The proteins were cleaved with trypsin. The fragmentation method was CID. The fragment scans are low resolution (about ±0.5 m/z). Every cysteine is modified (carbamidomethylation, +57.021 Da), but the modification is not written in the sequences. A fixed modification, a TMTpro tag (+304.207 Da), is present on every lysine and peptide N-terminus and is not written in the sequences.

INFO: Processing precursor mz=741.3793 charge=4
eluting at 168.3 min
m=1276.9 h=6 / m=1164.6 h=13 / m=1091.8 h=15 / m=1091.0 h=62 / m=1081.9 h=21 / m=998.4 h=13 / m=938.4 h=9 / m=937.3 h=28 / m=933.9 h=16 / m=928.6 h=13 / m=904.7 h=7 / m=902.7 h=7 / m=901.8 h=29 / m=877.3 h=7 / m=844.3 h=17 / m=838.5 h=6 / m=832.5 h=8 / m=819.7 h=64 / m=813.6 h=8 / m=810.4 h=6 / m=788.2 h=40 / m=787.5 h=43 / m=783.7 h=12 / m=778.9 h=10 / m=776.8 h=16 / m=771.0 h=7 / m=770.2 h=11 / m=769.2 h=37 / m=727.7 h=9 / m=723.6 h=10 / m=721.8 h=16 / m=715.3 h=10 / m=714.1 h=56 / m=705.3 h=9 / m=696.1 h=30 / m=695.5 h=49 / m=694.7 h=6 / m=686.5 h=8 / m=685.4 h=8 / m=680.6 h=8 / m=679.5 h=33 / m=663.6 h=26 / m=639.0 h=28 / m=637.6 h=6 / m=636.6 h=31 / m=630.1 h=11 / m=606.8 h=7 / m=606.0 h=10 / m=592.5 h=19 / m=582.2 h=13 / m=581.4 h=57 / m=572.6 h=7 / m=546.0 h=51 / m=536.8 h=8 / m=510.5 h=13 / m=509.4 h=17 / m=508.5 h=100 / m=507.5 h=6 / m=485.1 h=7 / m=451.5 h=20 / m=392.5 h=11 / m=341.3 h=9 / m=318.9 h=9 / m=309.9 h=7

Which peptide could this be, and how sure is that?
SAESPQDAADLFTDLENAFQGK, probability 0.99

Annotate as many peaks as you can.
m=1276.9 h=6 b10 / m=1164.6 h=13 ? / m=1091.8 h=15 ? / m=1091.0 h=62 b18 2+ / m=1081.9 h=21 ? / m=998.4 h=13 b16 2+ / m=938.4 h=9 ? / m=937.3 h=28 y14 2+ / m=933.9 h=16 b15 2+ / m=928.6 h=13 ? / m=904.7 h=7 b6 / m=902.7 h=7 ? / m=901.8 h=29 y13 2+ / m=877.3 h=7 b14 2+ / m=844.3 h=17 y12 2+ / m=838.5 h=6 ? / m=832.5 h=8 ? / m=819.7 h=64 b13 2+ / m=813.6 h=8 ? / m=810.4 h=6 ? / m=788.2 h=40 ? / m=787.5 h=43 y11 2+ / m=783.7 h=12 y4 / m=778.9 h=10 ? / m=776.8 h=16 ? / m=771.0 h=7 ? / m=770.2 h=11 ? / m=769.2 h=37 b12 2+ / m=727.7 h=9 ? / m=723.6 h=10 ? / m=721.8 h=16 ? / m=715.3 h=10 ? / m=714.1 h=56 y10 2+ / m=705.3 h=9 ? / m=696.1 h=30 ? / m=695.5 h=49 b11 2+ / m=694.7 h=6 ? / m=686.5 h=8 b11-H2O 2+ / m=685.4 h=8 ? / m=680.6 h=8 b4 iso1 / m=679.5 h=33 b4 / m=663.6 h=26 y9 2+ / m=639.0 h=28 ? / m=637.6 h=6 y3 iso1 / m=636.6 h=31 y3 / m=630.1 h=11 ? / m=606.8 h=7 ? / m=606.0 h=10 y8 2+ / m=592.5 h=19 b3 / m=582.2 h=13 ? / m=581.4 h=57 b9 2+ / m=572.6 h=7 ? / m=546.0 h=51 b8 2+ / m=536.8 h=8 ? / m=510.5 h=13 ? / m=509.4 h=17 y2 iso1 / m=508.5 h=100 y2 / m=507.5 h=6 ? / m=485.1 h=7 y6 2+ / m=451.5 h=20 y1 / m=392.5 h=11 b1 or y4 2+ / m=341.3 h=9 ? / m=318.9 h=9 y3 2+ / m=309.9 h=7 ?